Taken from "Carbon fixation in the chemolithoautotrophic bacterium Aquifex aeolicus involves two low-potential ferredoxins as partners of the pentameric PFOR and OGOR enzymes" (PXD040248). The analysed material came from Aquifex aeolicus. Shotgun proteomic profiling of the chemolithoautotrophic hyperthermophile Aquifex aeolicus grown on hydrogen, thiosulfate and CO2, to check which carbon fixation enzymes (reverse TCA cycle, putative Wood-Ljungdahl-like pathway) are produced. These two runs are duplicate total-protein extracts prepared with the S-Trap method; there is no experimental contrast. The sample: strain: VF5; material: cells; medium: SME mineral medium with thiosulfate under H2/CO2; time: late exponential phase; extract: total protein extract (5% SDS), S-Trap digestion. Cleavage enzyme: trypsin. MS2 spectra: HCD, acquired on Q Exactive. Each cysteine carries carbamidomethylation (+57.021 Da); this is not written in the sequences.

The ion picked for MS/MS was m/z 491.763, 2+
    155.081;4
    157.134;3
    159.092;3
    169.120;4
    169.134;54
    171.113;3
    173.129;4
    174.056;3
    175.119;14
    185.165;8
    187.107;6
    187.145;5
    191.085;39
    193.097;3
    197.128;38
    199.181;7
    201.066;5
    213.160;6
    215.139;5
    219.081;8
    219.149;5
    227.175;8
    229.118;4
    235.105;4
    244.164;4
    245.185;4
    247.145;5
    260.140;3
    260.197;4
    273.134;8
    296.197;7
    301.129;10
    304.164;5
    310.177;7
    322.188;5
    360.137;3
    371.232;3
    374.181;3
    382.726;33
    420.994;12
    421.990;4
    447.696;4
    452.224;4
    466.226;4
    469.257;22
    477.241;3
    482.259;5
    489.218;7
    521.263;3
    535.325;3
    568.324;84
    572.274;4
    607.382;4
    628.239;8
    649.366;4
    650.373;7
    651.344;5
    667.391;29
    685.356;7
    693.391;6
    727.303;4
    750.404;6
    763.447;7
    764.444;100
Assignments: y(1)+ +R at 175.12; y(2)+ +F at 322.19; y(3)+ +F at 469.26; y(4)+ +V at 568.32; y(5)+ +V at 667.39; y(6)+ +P at 764.44; y(6)++ at 382.73; b(2)+ +SM at 219.08; y(3)-NH3+ at 452.22; y(5)-NH3+ at 650.37; a(2)+ at 191.09; internal PV-CO at 169.13; internal PV at 197.13; internal VF-CO at 219.15; internal VF at 247.15; internal PVV at 296.20
What it could be:
1. SMPVVFFR - 99%
Chemical formula: C47H71N11O10S
Theoretical neutral mass: 981.5106 Da
Intensity explained: 65%
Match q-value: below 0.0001
Protein: Peptide maturation (pmbA, O67719)
Protein positions: 223-230
Organism: Aquifex aeolicus
Precursor neutral mass: 981.511 Da